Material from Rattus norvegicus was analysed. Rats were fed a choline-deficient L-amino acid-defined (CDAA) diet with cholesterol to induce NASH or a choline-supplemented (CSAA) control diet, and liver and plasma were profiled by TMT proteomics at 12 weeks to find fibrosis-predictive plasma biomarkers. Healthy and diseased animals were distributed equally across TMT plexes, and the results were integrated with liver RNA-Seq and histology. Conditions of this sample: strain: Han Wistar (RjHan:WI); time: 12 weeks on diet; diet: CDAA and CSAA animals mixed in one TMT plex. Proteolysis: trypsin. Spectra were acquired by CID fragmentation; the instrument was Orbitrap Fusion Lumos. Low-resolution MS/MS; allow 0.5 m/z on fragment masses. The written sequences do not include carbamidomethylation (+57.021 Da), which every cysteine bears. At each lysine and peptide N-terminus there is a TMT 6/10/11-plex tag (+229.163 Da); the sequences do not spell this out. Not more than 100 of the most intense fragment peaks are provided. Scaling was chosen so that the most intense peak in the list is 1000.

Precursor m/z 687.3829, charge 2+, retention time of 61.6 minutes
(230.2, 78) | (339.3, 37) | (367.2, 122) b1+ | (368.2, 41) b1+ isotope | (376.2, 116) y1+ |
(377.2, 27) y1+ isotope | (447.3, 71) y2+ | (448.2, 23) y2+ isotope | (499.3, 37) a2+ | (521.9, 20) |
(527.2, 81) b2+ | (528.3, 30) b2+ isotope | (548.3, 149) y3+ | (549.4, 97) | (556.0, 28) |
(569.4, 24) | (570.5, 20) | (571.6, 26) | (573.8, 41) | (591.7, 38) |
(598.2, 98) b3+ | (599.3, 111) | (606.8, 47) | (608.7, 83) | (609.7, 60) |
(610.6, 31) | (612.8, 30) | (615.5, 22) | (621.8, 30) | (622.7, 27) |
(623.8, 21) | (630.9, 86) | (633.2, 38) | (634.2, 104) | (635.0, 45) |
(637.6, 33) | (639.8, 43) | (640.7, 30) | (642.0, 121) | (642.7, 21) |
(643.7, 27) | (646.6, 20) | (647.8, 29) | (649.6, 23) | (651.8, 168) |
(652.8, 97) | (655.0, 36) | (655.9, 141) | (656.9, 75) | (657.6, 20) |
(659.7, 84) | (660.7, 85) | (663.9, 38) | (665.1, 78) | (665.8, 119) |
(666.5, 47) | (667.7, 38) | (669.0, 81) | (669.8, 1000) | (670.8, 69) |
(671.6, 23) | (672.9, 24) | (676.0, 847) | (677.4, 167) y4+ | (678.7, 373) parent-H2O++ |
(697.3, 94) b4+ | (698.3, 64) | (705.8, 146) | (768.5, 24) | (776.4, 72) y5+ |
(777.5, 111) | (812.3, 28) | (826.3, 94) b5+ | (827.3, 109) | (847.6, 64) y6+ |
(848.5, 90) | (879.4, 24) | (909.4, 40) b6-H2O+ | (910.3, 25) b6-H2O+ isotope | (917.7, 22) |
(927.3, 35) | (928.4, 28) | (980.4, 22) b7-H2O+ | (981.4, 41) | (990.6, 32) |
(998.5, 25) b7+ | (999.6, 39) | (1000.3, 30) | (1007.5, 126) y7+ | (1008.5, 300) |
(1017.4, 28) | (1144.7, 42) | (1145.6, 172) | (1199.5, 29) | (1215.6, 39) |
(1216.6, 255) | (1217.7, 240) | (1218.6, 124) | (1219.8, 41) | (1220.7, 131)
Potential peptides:
1) HCAVETAK, probability 99%
Calculated monoisotopic mass: 1372.7539 Da
Error: -1.9 ppm
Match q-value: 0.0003
Species: Rattus norvegicus